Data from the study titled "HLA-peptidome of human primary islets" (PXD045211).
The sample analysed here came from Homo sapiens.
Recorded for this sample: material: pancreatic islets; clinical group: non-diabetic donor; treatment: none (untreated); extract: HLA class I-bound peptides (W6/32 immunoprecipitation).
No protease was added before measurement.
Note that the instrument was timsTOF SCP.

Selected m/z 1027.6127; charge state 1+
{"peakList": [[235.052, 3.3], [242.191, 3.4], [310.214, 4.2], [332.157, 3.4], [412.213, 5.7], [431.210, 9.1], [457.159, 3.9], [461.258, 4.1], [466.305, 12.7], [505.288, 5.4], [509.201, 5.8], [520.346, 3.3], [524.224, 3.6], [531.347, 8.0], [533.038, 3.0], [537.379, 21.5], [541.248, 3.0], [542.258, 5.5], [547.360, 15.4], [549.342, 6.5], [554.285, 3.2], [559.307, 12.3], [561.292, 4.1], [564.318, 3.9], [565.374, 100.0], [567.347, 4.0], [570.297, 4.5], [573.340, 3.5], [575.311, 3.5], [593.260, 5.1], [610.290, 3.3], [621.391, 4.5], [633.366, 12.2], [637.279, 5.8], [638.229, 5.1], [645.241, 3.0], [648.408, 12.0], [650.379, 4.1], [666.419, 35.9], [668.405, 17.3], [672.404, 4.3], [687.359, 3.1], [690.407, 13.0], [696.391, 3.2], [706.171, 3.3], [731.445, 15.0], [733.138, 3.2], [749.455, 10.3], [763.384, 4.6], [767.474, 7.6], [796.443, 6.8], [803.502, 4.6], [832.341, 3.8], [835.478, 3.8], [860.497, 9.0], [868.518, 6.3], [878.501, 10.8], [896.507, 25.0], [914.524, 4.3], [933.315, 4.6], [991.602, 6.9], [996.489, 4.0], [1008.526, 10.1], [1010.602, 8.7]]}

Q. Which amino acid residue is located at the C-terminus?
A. Leucine or isoleucine, i.e. L/I.

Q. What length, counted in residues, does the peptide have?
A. Its length is 9 residues.

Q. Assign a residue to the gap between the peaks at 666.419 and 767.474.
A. The distance between the peaks is 101.055, which fits the residue mass of threonine (T), 101.048.

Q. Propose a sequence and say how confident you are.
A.
#1 [Gln->pyro-Glu]-QILKVTTEL - 99%

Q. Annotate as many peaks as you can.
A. 690.407 (y6), 803.502 (y7), 466.305 (b4), 565.374 (b5), 666.419 (b6), 767.474 (b7), 896.507 (b8), 672.404 (y6-H2O), 547.360 (b5-H2O), 648.408 (b6-H2O), 749.455 (b7-H2O), 878.501 (b8-H2O), 310.214 (a3), 537.379 (a5), 868.518 (a8), 1010.602 (prec-NH3), 242.191 (int LK), 431.210 (int VTTE)

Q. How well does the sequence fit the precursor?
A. The calculated m/z is 1027.6034, so the error is +9.1 ppm.